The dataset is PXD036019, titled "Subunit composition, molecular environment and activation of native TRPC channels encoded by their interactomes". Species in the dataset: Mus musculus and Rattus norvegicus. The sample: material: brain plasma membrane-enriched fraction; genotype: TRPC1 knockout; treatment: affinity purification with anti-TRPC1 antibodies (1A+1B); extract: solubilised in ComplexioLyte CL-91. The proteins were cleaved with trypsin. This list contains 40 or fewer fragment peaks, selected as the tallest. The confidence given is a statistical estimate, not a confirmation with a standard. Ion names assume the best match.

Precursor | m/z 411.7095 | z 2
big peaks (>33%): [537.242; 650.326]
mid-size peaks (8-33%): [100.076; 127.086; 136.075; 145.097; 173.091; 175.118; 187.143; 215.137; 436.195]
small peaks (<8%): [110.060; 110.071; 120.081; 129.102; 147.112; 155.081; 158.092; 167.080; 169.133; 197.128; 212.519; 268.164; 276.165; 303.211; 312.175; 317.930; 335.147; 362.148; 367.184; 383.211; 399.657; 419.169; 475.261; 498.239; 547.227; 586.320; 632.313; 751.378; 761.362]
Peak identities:
- y4, 537.242
- y5, 650.326
- a2, 145.097
- internal TI-CO, 187.143
- y3, 436.195
- b2, 173.091
- y1, 175.118
- internal TI, 215.137
- b2-H2O, 155.081
- b3-H2O, 268.164
- internal TI-H2O, 197.128
- y6-H2O++, 367.184
- y3-NH3, 419.169
- y5-H2O, 632.313
- y6, 751.378
- y1-NH3, 158.092
- y2, 276.165
Matches: {"ATITC[+57.0215]TR": "almost certain"}
Modifications: carbamidomethylation on C5
Formula: C32H59N11O12S
Calculated mass: 821.4065 Da
Precursor mass error: -2.5 ppm
Explained intensity: 74%
Neutral mass: 821.404 Da